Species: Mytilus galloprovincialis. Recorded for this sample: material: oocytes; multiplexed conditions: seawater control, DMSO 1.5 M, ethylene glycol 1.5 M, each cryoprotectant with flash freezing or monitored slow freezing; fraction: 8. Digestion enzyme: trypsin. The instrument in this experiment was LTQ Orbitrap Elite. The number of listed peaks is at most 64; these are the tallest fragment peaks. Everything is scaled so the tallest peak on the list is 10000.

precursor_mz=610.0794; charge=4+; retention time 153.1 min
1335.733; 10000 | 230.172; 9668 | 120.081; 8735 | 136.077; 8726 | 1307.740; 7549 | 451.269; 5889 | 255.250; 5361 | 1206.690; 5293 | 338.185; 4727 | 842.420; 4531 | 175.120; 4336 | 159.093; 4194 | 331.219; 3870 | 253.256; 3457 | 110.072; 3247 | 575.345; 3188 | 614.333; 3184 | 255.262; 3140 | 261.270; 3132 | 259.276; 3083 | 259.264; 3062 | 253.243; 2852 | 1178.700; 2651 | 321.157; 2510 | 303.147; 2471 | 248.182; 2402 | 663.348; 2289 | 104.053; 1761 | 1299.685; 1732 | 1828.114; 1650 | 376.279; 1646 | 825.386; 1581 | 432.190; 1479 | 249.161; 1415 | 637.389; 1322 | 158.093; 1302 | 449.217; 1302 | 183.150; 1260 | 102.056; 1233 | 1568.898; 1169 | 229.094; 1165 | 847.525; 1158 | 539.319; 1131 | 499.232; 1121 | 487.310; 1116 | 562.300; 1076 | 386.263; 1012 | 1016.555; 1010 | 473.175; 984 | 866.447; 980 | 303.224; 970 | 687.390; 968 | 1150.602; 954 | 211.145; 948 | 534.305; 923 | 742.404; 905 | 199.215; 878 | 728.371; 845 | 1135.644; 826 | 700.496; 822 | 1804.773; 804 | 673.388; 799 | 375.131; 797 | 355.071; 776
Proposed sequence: YREITWK[TMT6plex]EFINNYLYR - 0.99
PTMs: a TMT 6/10/11-plex tag on K7
Chemical formula: C113[13C]4H170N27[15N]O29
Theoretical neutral mass: 2436.2793 Da
Matched intensity: 60%
Backbone bonds with an ion: 11 of 15
Measured neutral mass: 2436.288 Da
Stretches of unproven order: Y1-E3, W6-K7, F9-I10
Peak labels: {"102.06": "imm. E", "120.08": "imm. F", "136.08": "imm. Y", "158.09": "y1-NH3", "159.09": "imm. W", "175.12": "y1", "229.09": "int NN", "230.17": "tag ion", "303.15": "b2-NH3", "321.16": "y2-NH3", "338.19": "y2", "432.19": "b3-NH3", "449.22": "b3", "451.27": "y3", "487.31": "int K[TMT6plex]E", "534.31": "a4", "562.30": "b4", "614.33": "y4", "663.35": "b5", "673.39": "int WK[TMT6plex]E", "728.37": "y5", "825.39": "y6-NH3", "842.42": "y6", "1178.70": "a7", "1206.69": "b7", "1307.74": "a8", "1335.73": "b8"}